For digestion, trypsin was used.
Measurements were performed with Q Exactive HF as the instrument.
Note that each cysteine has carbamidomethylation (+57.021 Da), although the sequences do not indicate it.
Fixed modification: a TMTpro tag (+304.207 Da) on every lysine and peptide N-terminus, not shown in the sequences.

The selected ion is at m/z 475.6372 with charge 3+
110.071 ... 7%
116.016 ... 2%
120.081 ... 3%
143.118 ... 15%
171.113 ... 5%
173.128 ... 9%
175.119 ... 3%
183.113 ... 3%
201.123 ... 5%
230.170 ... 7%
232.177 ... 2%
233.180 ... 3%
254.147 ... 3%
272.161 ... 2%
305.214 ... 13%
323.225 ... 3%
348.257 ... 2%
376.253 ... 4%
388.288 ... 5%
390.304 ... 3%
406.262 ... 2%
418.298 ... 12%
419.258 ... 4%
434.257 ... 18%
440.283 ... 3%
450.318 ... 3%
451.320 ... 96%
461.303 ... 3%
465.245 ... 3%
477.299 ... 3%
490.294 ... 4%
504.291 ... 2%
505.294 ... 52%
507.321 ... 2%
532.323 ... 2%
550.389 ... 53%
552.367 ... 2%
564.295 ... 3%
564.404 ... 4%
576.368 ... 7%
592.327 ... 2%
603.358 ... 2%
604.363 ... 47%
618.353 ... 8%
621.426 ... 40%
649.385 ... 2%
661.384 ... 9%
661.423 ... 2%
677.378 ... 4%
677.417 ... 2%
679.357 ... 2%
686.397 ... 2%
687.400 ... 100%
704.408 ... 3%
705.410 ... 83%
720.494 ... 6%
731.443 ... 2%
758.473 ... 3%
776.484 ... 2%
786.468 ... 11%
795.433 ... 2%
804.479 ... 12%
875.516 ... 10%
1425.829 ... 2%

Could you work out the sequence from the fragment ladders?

Precursor m/z 475.6372, charge 3+, neutral mass 1423.890 Da.

y ladder as read from the C-terminus, with water plus a proton (19.018) as the base:
y1 451.320: +432.302 = K(+304.21)
y2 550.389: +99.069 = V
y3 621.426: +71.037 = A
y4 720.494: +99.068 = V
Remaining mass between the last y ion and MH+: 704.40 = an unread stretch

b ladder from the N-terminus, baseline proton = 1.007:
b1 434.257: +433.250 = E with the terminal +304.21
b2 505.294: +71.037 = A
b3 604.363: +99.069 = V
b4 705.410: +101.047 = T
b5 804.479: +99.069 = V
b6 875.516: +71.037 = A
From: last b ion; to: whole peptide (MH+ - H2O); difference: 531.37 = a gap that fits K(+304.21) + V (order open)

Calculated mass 1423.890 Da; matched peptide EAVTVAVK.

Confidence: secure
Peak annotations:
  143.118 int. AV-28
  171.113 int. AV
  173.128 int. VT-28
  183.113 int. VT-18
  201.123 int. VT
  272.161 int. AVT
  305.214 tag ion
  406.262 a1
  434.257 b1
  451.320 y1
  477.299 a2
  505.294 b2
  550.389 y2
  576.368 a3
  604.363 b3
  621.426 y3
  677.417 a4
  687.400 b4-18
  705.410 b4
  720.494 y4
  776.484 a5
  786.468 b5-18
  804.479 b5
  875.516 b6